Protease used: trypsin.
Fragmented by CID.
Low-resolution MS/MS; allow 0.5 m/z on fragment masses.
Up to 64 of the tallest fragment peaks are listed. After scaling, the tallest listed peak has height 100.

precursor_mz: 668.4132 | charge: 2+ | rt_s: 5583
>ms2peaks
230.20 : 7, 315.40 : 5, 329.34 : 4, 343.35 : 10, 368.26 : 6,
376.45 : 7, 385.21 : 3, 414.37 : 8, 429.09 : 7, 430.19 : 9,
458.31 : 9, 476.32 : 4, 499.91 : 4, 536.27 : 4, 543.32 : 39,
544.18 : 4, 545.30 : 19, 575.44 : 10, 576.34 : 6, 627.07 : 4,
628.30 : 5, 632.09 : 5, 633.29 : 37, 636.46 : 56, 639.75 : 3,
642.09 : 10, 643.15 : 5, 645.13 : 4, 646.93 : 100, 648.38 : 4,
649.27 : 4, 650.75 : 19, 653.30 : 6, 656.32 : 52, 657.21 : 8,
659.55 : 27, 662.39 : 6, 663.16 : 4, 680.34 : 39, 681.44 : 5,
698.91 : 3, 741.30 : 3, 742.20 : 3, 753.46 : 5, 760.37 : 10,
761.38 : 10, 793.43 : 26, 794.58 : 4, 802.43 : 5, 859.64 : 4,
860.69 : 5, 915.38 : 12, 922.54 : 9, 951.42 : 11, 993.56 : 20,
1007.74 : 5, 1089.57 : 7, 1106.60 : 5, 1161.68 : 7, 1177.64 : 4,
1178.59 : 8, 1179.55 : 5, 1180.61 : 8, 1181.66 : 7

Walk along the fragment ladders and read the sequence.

The precursor appears at m/z 668.4132 with charge 2+; its neutral mass is 1334.812 Da.

Beginning at water plus a proton (19.018), read the y ions from the C-terminus:
y? 385.21: +366.19 = a gap that this step does not resolve
y? 680.34: +295.13 = a gap that this step does not resolve
y? 793.43: +113.09 = L/I
y? 922.54: +129.11 = E
y? 993.56: +71.02 = A
Whole peptide (MH+) minus the last y ion: 342.26 = L/I with the terminal +229.16

b series read N-terminus first; origin at a proton (1.007):
b1 343.35: +342.34 = L/I with the terminal +229.16
b2 414.37: +71.02 = A
b3 543.32: +128.95 = E
b4 656.32: +113.00 = L/I
b5 753.46: +97.14 = P
b7 951.42: +197.96 = a mass that would fit P + T, or V + V
b9 1161.68: +210.26 = a mass that would fit L/I + P
From the last b ion to the whole peptide (MH+, less water): 156.13 = R

Reading, N- to C-terminus: (+229.16)-LAELP<197.96><210.26>R (unresolved stretches are given as masses). L is written for L/I.

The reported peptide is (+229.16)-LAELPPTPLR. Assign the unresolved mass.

PT weighs 198.100, for the gap of 197.96.
PL weighs 210.137, for the gap of 210.26.
Calculated mass 1334.812 Da; observed 1334.812 Da.

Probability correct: 0.99
Assigned peaks:
385.21	y3
680.34	y6
793.43	y7
922.54	y8
993.56	y9
343.35	b1
414.37	b2
543.32	b3
656.32	b4
753.46	b5
951.42	b7
1161.68	b9
368.26	y3-NH3
662.39	y6-H2O
659.55	p-H2O++
544.18	b3 isotope
657.21	b4 isotope
681.44	y6 isotope
794.58	y7 isotope